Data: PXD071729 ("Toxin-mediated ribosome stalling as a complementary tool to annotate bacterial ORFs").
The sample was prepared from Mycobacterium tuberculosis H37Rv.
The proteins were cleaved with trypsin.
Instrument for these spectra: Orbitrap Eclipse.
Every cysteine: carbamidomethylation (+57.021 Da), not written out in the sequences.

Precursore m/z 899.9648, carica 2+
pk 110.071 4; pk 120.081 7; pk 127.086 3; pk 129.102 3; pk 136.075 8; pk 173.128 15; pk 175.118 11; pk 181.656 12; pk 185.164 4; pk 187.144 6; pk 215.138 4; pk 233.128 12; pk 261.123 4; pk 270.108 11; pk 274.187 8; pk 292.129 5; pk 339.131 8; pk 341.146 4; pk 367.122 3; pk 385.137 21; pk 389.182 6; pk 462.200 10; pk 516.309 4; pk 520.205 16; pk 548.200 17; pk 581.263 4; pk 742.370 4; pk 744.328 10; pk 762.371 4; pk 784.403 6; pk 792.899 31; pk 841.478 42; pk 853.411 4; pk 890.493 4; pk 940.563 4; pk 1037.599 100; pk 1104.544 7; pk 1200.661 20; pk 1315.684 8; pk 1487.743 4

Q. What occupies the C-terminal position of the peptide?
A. Arginine (R)

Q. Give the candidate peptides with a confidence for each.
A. LTPGDDYPVPEVLEVR (almost certain, 99%)

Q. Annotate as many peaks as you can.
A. y1+ 175.118; y2+ 274.187; y4+ 516.309; y7+ 841.478; y9+ 1037.599; y10+ 1200.661; y11+ 1315.684; y13+ 1487.743; y14++ 792.899; b2+ 215.138; b6-H2O+ 581.263; b7-H2O+ 744.328; a2+ 187.144; YP-CO internal 233.128; YP internal 261.123; PGD internal 270.108; PGDD internal 385.137; PGDDY internal 548.200; Y immonium 136.075

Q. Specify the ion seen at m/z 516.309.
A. Ion y4+ is the peak at m/z 516.309: the last 4 residues (LEVR), charge 1+.

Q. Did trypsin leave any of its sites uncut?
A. No site was missed.

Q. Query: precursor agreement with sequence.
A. The calculated value is m/z 899.9647, and the resulting error is +0.1 ppm.